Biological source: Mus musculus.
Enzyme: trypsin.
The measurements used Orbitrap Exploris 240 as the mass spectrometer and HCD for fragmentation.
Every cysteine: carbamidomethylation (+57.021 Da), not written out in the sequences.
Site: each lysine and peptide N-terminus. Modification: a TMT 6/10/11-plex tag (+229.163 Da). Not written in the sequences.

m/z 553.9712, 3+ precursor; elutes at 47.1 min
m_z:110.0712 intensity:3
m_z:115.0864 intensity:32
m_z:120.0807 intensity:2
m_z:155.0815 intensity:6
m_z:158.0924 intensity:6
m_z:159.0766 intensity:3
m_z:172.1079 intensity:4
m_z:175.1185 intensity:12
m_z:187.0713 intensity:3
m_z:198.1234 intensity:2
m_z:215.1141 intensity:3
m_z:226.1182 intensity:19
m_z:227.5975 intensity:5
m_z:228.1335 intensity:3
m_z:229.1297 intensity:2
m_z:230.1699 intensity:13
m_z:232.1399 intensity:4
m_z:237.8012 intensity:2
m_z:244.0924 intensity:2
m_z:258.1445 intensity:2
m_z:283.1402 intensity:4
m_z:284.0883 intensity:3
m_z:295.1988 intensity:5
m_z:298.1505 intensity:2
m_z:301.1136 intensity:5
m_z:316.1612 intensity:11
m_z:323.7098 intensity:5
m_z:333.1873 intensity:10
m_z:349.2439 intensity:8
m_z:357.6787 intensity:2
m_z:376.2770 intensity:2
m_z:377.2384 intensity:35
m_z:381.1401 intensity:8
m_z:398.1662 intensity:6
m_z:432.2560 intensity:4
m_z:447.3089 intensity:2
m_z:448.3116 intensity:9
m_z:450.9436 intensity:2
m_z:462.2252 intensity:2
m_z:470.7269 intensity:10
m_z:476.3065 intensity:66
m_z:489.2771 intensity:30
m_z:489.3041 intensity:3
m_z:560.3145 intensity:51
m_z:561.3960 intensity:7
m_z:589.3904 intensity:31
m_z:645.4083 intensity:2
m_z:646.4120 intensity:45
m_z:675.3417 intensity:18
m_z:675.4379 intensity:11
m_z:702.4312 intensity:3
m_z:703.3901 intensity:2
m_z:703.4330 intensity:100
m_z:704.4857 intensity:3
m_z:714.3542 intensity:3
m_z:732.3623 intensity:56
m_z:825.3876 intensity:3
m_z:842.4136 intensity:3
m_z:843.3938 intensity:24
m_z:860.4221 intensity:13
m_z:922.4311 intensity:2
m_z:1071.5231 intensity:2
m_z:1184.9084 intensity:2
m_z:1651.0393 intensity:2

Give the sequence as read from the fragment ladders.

Precursor record: m/z 553.9712 | charge 3+ | neutral mass 1658.892 Da.

y ladder from the C-terminus, baseline water + proton = 19.018:
y1 175.1185: +156.1007 = R
y2 232.1399: +57.0214 = G
y3 333.1873: +101.0474 = T
y4 432.2560: +99.0687 = V
y5 489.2771: +57.0211 = G
y6 560.3145: +71.0374 = A
y7 675.3417: +115.0272 = D
y8 732.3623: +57.0206 = G
y9 860.4221: +128.0598 = Q
y? 1071.5231: +211.1010 = possibly N + P
How far from the last y ion to MH+? 588.38 = an unread stretch

b series, read from the N-terminus, starting from a proton (1.007):
b1 377.2384: +376.2311 = F with the terminal +229.16
b2 476.3065: +99.0681 = V
b3 589.3904: +113.0839 = L/I
b4 646.4120: +57.0216 = G
b5 703.4330: +57.0210 = G

The complement of y 860.4221 lies 97.05 from b 703.4330: P

The matched sequence, FVIGGPQGDAGVTGR, has a theoretical mass of 1658.894 Da. These steps cannot tell L from I.

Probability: 99%
Assigned peaks:
y1: 175.1185
y2: 232.1399
y3: 333.1873
y4: 432.2560
y5: 489.2771
y6: 560.3145
y7: 675.3417
y8: 732.3623
y9: 860.4221
y12: 1071.5231
b1: 377.2384
b2: 476.3065
b3: 589.3904
b4: 646.4120
b5: 703.4330
y1-NH3: 158.0924
y2-NH3: 215.1141
y3-NH3: 316.1612
y8-H2O: 714.3542
y8-H2O²⁺: 357.6787
y9-H2O: 842.4136
y9-NH3: 843.3938
y10-NH3²⁺: 470.7269
a1: 349.2439
a2: 448.3116
a3: 561.3960
a5: 675.4379
GP internal: 155.0815
TG internal: 159.0766
DA internal: 187.0713
PQ-CO internal: 198.1234
PQ internal: 226.1182
IGG internal: 228.1335
GDA internal: 244.0924
GVT internal: 258.1445
GPQ internal: 283.1402
QGD internal: 301.1136
PQGD internal: 398.1662
Imm-F: 120.0807
cleaved tag: 230.1699